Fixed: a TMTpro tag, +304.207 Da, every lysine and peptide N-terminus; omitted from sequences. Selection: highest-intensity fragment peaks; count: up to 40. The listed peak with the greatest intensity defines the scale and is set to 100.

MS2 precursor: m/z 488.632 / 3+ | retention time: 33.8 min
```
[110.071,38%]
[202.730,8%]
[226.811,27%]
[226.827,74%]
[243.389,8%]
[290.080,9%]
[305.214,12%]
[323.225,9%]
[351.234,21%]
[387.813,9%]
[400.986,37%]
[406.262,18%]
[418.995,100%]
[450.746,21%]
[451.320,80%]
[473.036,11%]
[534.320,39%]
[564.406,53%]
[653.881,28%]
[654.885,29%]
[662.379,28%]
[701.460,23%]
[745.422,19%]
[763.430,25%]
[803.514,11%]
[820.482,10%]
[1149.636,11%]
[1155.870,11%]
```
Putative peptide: TQQTHIK
Confidence: very high, 99%
Modified residues: only the fixed ones | Formula: C52[13C]14H112N14[15N]4O18 | Monoisotopic mass: 1462.8753 Da | Intensity explained: 49% | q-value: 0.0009 | Protein: Uncharacterized protein (Bd3358, Q6MI21) | Location: 2-8 | Organism: Bdellovibrio bacteriovorus | Observed mass: 1462.874 Da | Residues the ladder does not order: none
Peak assignments:
mz,ion
451.320,y1
564.406,y2
701.460,y3
351.234,y3²⁺
406.262,b1
534.320,b2
662.379,b3
763.430,b4
450.746,b5²⁺
745.422,b4-H2O
110.071,imm. H
305.214,intact tag

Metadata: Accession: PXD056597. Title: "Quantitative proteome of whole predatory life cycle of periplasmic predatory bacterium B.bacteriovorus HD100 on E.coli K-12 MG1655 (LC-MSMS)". This one is from Bdellovibrio bacteriovorus HD100. Recorded for this sample: strain: HD100 and K-12 MG1655; material: cell pellet; genotype: wild type; medium: Ca/HEPES buffer. Proteolysis was carried out with trypsin. Acquisition was done on Orbitrap Fusion Lumos.